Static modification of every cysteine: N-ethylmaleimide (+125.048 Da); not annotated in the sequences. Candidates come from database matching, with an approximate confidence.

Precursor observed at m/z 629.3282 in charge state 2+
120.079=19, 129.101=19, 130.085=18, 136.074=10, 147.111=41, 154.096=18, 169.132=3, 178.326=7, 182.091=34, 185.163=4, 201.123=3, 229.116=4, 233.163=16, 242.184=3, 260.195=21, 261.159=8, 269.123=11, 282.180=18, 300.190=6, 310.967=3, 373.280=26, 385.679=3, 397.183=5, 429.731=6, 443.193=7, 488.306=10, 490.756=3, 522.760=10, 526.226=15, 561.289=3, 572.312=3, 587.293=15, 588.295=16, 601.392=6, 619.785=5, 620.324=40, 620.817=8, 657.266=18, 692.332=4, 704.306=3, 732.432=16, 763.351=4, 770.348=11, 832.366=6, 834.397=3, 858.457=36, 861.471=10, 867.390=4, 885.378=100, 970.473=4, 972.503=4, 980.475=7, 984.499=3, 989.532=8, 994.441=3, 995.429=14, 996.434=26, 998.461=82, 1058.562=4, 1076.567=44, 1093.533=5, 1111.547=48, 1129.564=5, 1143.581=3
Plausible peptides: no peptide assigned
Measured neutral mass: 1256.642 Da

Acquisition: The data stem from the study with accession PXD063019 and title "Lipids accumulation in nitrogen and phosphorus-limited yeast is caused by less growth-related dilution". The study covers Yarrowia lipolytica and Rhodotorula toruloides. Sample details: strain: IFO0880; material: cells; method: label-free data-dependent acquisition, Orbitrap Fusion Lumos. The protease used was trypsin. These are HCD spectra.